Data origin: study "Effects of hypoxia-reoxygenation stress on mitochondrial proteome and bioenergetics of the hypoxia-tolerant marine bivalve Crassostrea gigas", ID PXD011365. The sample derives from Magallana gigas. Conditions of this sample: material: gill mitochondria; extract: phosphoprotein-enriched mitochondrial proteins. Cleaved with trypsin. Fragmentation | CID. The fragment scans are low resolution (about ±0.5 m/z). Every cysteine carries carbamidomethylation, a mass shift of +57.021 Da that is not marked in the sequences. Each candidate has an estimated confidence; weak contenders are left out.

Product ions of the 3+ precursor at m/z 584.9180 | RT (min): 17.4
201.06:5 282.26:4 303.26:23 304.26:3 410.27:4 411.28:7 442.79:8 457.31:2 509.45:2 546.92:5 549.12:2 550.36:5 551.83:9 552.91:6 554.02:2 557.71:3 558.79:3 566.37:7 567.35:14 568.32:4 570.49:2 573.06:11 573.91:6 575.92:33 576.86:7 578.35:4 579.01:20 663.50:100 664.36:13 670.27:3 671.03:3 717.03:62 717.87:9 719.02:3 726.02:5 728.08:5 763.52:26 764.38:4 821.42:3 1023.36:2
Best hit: QVAEPEGENDHEDQR
Posterior probability: 99%
Competing matches: -
Formula: C69H105N23O31; Precursor mass error: -1.4 ppm; Explained intensity: 60%; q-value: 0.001; Precursor neutral mass: 1751.732 Da; Residues the ladder does not order: Q1-V2, P5-E6, G7-E8, N9-D13, Q14-R15
Peak annotations:
| m/z | ion |
|---|---|
| 303.26 | y2 |
| 457.31 | y7++ |
| 550.36 | y9++ |
| 663.50 | y11++ |
| 442.79 | y11+++ |
| 728.08 | y12++ |
| 763.52 | y13++ |
| 726.02 | b13++ |
| 411.28 | b4-NH3 |
| 717.03 | b13-H2O++ |
| 579.01 | prec-H2O+++ |